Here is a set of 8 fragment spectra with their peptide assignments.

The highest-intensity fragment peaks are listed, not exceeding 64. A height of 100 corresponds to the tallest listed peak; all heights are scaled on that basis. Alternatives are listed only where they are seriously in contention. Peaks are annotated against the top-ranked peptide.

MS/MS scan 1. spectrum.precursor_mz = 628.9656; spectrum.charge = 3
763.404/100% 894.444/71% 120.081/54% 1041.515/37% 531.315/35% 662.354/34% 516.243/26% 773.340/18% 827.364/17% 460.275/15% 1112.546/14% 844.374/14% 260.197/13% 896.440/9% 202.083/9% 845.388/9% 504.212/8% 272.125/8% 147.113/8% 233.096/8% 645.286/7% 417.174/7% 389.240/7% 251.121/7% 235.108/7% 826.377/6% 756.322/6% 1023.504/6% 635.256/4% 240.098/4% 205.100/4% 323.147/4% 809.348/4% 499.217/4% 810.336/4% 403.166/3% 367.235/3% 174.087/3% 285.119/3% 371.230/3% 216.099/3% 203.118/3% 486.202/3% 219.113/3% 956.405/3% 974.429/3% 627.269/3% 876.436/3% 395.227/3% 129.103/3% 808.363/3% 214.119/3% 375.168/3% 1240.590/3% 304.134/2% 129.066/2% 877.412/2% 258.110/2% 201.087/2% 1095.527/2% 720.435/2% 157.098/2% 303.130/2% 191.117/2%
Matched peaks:
| m/z | ion |
|---|---|
| 763.404 | y7 |
| 894.444 | y8 |
| 120.081 | F immonium |
| 1041.515 | y9 |
| 531.315 | y5 |
| 662.354 | y6 |
| 516.243 | b5 |
| 773.340 | b7 |
| 827.364 | b8-NH3 |
| 460.275 | y4 |
| 1112.546 | y10 |
| 844.374 | b8 |
| 260.197 | y2 |
| 202.083 | b2 |
| 272.125 | internal AAE |
| 147.113 | y1 |
| 233.096 | internal MT |
| 645.286 | b6 |
| 417.174 | b4 |
| 389.240 | y3 |
| 826.377 | b8-H2O |
| 756.322 | b7-NH3 |
| 1023.504 | y9-H2O |
| 240.098 | internal EQ-H2O |
| 205.100 | internal MT-CO |
| 499.217 | b5-NH3 |
| 403.166 | internal MAAE |
| 174.087 | a2 |
| 285.119 | b3-H2O |
| 371.230 | y3-H2O |
| 216.099 | internal TN |
| 219.113 | internal AF |
| 974.429 | b9-NH3 |
| 627.269 | b6-H2O |
| 876.436 | y8-H2O |
| 129.103 | y1-H2O |
| 214.119 | internal NV |
| 375.168 | internal TMAA |
| 304.134 | internal TMA |
| 877.412 | y8-NH3 |
| 258.110 | internal EQ |
| 201.087 | internal AE |
| 1095.527 | y10-NH3 |
| 303.130 | b3 |
| 191.117 | internal AF-CO |
Plausible peptides:
1. NSTNVEQAFMTMAAEIK (99%)
Elemental formula: C79H129N21O28S2 | Measured neutral mass: 1883.875 Da

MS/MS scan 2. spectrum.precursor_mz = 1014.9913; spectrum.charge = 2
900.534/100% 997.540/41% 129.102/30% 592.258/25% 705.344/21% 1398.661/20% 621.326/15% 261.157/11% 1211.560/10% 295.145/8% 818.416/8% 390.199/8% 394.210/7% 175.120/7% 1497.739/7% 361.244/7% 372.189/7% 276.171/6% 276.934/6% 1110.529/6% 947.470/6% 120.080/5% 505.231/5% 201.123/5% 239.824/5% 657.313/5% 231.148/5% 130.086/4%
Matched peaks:
| m/z | ion |
|---|---|
| 129.102 | y1-H2O |
| 592.258 | y5 |
| 705.344 | y6 |
| 261.157 | y2 |
| 1211.560 | b10 |
| 818.416 | y7 |
| 390.199 | y3 |
| 372.189 | y3-H2O |
| 276.171 | b2 |
| 1110.529 | y9 |
| 947.470 | y8 |
| 120.080 | F immonium |
| 505.231 | y4 |
| 130.086 | y1-NH3 |
Plausible peptides:
1. KFQEVSEAYEILSDENK (99%)
Elemental formula: C89H137N21O33 | Measured neutral mass: 2027.968 Da

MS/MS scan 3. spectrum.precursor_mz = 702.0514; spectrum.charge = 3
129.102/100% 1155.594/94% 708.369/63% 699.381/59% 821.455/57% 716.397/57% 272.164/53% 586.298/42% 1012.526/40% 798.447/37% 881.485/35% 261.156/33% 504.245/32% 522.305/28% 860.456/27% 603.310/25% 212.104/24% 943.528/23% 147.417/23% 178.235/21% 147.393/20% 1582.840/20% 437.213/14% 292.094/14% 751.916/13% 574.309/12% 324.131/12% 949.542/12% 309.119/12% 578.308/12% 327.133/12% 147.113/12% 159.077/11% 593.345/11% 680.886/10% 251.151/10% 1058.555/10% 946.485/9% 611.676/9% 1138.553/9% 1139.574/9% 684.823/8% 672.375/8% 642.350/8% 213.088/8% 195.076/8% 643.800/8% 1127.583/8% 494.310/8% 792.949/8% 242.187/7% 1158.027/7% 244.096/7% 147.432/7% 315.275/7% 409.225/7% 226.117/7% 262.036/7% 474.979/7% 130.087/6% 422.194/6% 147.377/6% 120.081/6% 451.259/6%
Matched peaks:
| m/z | ion |
|---|---|
| 129.102 | y1-H2O |
| 1155.594 | y10 |
| 708.369 | b7 |
| 821.455 | b8 |
| 716.397 | y6 |
| 272.164 | b3 |
| 261.156 | y2 |
| 504.245 | y4 |
| 522.305 | b5 |
| 860.456 | y15++ |
| 603.310 | y5 |
| 943.528 | y8 |
| 1582.840 | y14 |
| 437.213 | internal LHAD |
| 324.131 | internal HAD |
| 949.542 | b9 |
| 578.308 | y10++ |
| 327.133 | internal PDN |
| 147.113 | y1 |
| 159.077 | b2 |
| 593.345 | b6 |
| 251.151 | internal LH |
| 1058.555 | y9 |
| 1138.553 | y10-NH3 |
| 642.350 | y11++ |
| 213.088 | internal PD |
| 494.310 | a5 |
| 242.187 | internal IK |
| 130.087 | y1-NH3 |
Plausible peptides:
1. TGILHADIKPDNILVNENK (99%)
Elemental formula: C92H154N26O30 | Measured neutral mass: 2103.132 Da

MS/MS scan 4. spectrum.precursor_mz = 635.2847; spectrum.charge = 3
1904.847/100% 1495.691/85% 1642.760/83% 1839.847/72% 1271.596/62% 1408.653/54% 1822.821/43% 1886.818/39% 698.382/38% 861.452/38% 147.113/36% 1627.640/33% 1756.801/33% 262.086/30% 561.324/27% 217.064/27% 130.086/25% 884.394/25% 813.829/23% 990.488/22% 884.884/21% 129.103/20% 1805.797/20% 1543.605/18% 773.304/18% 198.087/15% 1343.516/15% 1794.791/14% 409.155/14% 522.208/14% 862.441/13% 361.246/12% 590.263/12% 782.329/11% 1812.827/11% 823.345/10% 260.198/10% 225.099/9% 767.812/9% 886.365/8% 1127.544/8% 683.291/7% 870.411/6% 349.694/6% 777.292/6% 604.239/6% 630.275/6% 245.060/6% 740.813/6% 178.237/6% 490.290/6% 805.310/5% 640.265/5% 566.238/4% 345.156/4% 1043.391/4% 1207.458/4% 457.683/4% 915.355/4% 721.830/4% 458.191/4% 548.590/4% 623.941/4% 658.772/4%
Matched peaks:
| m/z | ion |
|---|---|
| 1495.691 | y13 |
| 1642.760 | y14 |
| 1271.596 | y11 |
| 1408.653 | y12 |
| 698.382 | y6 |
| 861.452 | y7 |
| 147.113 | y1 |
| 1627.640 | b14-NH3 |
| 1756.801 | y15 |
| 262.086 | b2 |
| 561.324 | y5 |
| 130.086 | y1-NH3 |
| 813.829 | b14-H2O++ |
| 990.488 | y8 |
| 129.103 | y1-H2O |
| 1543.605 | b13 |
| 198.087 | b2-CH4SO |
| 1343.516 | b11 |
| 409.155 | b3 |
| 522.208 | b9++ |
| 361.246 | y3 |
| 260.198 | y2 |
| 225.099 | internal SH |
| 1127.544 | y9 |
| 349.694 | y6++ |
| 777.292 | b7 |
| 245.060 | b2-NH3 |
| 490.290 | y4 |
| 345.156 | b3-CH4SO |
| 1043.391 | b9 |
| 457.683 | b8++ |
Plausible peptides:
1. M(ox)NFSHGSHEYHAETIK (99%)
Elemental formula: C82H118N24O27S | Measured neutral mass: 1902.832 Da

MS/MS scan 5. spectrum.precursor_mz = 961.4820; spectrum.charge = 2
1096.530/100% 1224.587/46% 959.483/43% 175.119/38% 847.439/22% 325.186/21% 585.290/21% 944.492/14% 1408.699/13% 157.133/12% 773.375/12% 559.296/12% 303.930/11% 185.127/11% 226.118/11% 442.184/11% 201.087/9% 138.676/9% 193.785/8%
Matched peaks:
| m/z | ion |
|---|---|
| 1096.530 | y10 |
| 1224.587 | y11 |
| 959.483 | y9 |
| 175.119 | y1 |
| 585.290 | b6 |
| 1408.699 | y13 |
| 157.133 | a2 |
| 185.127 | b2 |
| 201.087 | internal EA |
Plausible peptides:
1. ALEAEALQHAEELAAAER (90%)
Elemental formula: C81H132N24O30 | Taxon: Trichoplusia ni | Measured neutral mass: 1920.949 Da

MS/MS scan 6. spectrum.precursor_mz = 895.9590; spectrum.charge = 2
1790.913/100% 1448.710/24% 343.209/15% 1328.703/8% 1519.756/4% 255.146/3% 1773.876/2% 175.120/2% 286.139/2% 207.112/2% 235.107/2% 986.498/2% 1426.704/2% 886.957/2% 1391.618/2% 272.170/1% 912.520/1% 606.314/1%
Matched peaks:
| m/z | ion |
|---|---|
| 1790.913 | p |
| 1448.710 | b12 |
| 343.209 | y3 |
| 1328.703 | y11 |
| 1519.756 | b13 |
| 255.146 | y2-NH3 |
| 175.120 | y1 |
| 286.139 | internal VDA |
| 207.112 | a2 |
| 235.107 | b2 |
| 1426.704 | y12-NH3 |
| 886.957 | p-H2O++ |
| 272.170 | y2 |
| 912.520 | y8 |
Plausible peptides:
1. SFLDMERELLVDAPR (90%)
Elemental formula: C78H127N21O25S | Taxon: Trichoplusia ni | Measured neutral mass: 1789.903 Da

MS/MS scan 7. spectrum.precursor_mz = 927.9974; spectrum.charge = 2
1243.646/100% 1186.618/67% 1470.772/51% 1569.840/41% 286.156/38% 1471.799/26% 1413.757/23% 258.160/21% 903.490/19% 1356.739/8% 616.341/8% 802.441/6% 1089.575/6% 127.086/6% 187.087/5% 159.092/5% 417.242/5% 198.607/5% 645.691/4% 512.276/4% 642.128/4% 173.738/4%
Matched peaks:
| m/z | ion |
|---|---|
| 1243.646 | y11 |
| 1186.618 | y10 |
| 1470.772 | y14 |
| 1569.840 | y15 |
| 286.156 | b2 |
| 1413.757 | y13 |
| 258.160 | a2 |
| 903.490 | y8 |
| 1356.739 | y12 |
| 616.341 | y5 |
| 802.441 | y7 |
| 1089.575 | y9 |
| 159.092 | W immonium |
| 417.242 | y3 |
Plausible peptides:
1. VWVGGLGPWTSVAQLER (99%)
Elemental formula: C86H131N23O23 | Measured neutral mass: 1853.980 Da

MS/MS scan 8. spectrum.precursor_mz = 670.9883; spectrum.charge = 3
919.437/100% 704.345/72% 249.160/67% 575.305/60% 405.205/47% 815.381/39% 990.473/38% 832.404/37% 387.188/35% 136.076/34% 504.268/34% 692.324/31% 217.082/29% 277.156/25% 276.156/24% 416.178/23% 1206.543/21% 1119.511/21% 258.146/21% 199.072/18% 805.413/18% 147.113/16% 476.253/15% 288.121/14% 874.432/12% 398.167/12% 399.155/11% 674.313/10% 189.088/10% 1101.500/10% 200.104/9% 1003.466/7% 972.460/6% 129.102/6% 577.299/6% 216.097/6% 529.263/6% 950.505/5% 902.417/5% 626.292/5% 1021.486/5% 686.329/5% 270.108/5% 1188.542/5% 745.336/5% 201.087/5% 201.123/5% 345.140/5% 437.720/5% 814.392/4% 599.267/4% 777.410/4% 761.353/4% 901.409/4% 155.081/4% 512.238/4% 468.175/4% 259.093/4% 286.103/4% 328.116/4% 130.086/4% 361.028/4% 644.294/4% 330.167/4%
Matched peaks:
| m/z | ion |
|---|---|
| 919.437 | y8 |
| 704.345 | y6 |
| 249.160 | a2 |
| 575.305 | y5 |
| 405.205 | y3 |
| 815.381 | y7-NH3 |
| 990.473 | y9 |
| 832.404 | y7 |
| 387.188 | y3-H2O |
| 136.076 | Y immonium |
| 504.268 | y4 |
| 692.324 | b6 |
| 217.082 | internal TD |
| 277.156 | b2 |
| 276.156 | y2 |
| 416.178 | internal QATD |
| 1206.543 | y11 |
| 1119.511 | y10 |
| 258.146 | y2-H2O |
| 199.072 | internal TD-H2O |
| 805.413 | b7 |
| 147.113 | y1 |
| 476.253 | b4 |
| 288.121 | internal ATD |
| 874.432 | b8-H2O |
| 674.313 | b6-H2O |
| 189.088 | internal TD-CO |
| 1101.500 | y10-H2O |
| 200.104 | internal QA |
| 1003.466 | b9-H2O |
| 972.460 | y9-H2O |
| 129.102 | y1-H2O |
| 577.299 | b5 |
| 216.097 | internal SQ |
| 902.417 | y8-NH3 |
| 1021.486 | b9 |
| 686.329 | y6-H2O |
| 270.108 | internal ATD-H2O |
| 1188.542 | y11-H2O |
| 201.087 | internal EA |
| 201.123 | internal LS |
| 345.140 | internal SQE |
| 814.392 | y7-H2O |
| 777.410 | a7 |
| 259.093 | internal EE |
| 130.086 | y1-NH3 |
| 330.167 | internal TDL |
Plausible peptides:
1. YIQATDLSEASQEAVEEK (99%)
Elemental formula: C85H135N21O35 | Measured neutral mass: 2009.943 Da

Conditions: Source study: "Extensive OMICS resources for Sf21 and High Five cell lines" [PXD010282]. Organisms in this study: Spodoptera frugiperda and Trichoplusia ni. The digestion used trypsin. Charge deconvolution was applied to those fragments whose charge was readable.